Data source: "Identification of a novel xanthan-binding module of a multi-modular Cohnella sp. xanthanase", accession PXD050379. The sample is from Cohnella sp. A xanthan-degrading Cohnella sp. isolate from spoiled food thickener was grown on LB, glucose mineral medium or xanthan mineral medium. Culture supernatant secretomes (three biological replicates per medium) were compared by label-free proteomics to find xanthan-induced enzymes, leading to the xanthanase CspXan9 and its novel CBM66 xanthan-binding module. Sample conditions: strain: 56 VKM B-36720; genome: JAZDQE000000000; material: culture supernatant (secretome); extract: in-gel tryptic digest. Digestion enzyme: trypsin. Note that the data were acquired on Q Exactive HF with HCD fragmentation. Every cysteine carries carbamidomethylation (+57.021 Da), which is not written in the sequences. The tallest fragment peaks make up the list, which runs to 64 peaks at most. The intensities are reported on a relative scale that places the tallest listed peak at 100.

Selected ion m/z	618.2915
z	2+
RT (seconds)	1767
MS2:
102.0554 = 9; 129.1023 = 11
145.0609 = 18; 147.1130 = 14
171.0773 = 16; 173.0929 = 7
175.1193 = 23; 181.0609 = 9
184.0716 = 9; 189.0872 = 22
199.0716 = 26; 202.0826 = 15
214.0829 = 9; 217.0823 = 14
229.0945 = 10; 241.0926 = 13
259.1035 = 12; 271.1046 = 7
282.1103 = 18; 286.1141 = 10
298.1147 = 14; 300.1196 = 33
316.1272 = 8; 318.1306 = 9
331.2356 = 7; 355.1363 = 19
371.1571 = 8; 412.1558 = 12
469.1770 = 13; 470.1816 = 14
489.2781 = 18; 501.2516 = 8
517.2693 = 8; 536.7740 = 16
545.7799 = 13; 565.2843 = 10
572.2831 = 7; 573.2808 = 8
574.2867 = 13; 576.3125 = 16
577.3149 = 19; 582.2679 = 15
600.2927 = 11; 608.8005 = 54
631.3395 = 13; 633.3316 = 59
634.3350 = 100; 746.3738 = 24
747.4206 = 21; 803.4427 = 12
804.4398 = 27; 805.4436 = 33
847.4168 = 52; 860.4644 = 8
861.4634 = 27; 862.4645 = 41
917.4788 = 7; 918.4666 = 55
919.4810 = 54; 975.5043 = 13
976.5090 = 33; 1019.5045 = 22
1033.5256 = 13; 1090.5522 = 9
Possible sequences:
#1 [Acetyl]-SSTATDANDAIK (75%)
#2 anything else (25%)
Explained peaks: a1 at 102.0554 | y1-18 at 129.1023 | y1 at 147.1130 | a2 at 189.0872 | b2-18 at 199.0716 | b2 at 217.0823 | b3-18 at 300.1196 | b3 at 318.1306 | y3 at 331.2356 | b4-18 at 371.1571 | y10-18(2+) at 501.2516 | y6 at 631.3395 | y7 at 746.3738 | y8 at 847.4168 | y9 at 918.4666 | y10 at 1019.5045